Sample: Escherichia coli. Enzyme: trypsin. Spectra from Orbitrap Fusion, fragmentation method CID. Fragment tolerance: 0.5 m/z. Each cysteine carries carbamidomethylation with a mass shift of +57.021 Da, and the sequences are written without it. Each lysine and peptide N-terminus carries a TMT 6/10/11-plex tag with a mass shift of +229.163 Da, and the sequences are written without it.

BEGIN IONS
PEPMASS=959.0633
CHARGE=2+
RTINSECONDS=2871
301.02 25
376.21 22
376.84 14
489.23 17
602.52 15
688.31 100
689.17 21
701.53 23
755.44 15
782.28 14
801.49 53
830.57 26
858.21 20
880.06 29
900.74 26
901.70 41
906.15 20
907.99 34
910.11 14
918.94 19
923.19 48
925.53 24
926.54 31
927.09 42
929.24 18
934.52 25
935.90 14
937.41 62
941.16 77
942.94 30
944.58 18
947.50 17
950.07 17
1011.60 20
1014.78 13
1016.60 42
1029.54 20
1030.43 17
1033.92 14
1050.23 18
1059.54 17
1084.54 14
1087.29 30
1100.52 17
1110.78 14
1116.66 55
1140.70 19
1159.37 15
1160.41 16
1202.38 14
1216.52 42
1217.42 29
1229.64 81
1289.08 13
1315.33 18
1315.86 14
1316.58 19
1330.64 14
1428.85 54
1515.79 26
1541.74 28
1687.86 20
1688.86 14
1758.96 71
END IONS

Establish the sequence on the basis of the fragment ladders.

For the precursor at m/z 959.0633 in charge state 2+, the neutral mass is 1916.112 Da.

From a start of water plus a proton (19.018), the y ions read from the C-terminal end:
y1 376.21: +357.19 = K(+229.16)
y2 489.23: +113.02 = L/I
y3 602.52: +113.29 = L/I
y4 701.53: +99.01 = V
y5 830.57: +129.04 = E
y6 901.70: +71.13 = A
y7 1029.54: +127.84 = Q
y8 1116.66: +87.12 = S
y9 1229.64: +112.98 = L/I
y? 1515.79: +286.15 = an unassigned stretch
Remaining mass between the last y ion and MH+: 401.33 = a gap consistent with A + T, or D + G, after taking off the terminal +229.16

Here is the b series, read from the N-terminus and starting from a proton (1.007):
b1 301.02: +300.01 = A with the terminal +229.16
b? 688.31: +387.29 = an unassigned stretch
b? 801.49: +113.18 = L/I
b? 1016.60: +215.11 = a gap consistent with N + T, or Q + S
b? 1216.52: +199.92 = a gap consistent with A + E, or L/I + S, or T + V
b? 1315.86: +99.34 = V
b? 1428.85: +112.99 = L/I
b? 1541.74: +112.89 = L/I
Subtracting water and the last b ion from MH+: 357.37 = K(+229.16)

From b 301.02, y 1515.79 and the neutral mass: 101.32 = T

What the steps support is AT[gap 286.15]LSQAEVLLK; they leave the rest open. Read L as L or I.

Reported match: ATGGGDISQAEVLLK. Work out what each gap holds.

- GGGD: calculated 286.091, observed 286.15
The peptide's calculated mass is 1916.098 Da.

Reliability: confident
Labelled peaks:
mz,ion
376.21,y1
489.23,y2
602.52,y3
701.53,y4
830.57,y5
901.70,y6
1029.54,y7
1116.66,y8
1229.64,y9
1515.79,y13
301.02,b1
688.31,b6
801.49,b7
1016.60,b9
1216.52,b11
1315.86,b12
1428.85,b13
1541.74,b14
1011.60,y7-H2O
1059.54,a10
950.07,prec-H2O^2+
689.17,b6 13C
1217.42,b11 13C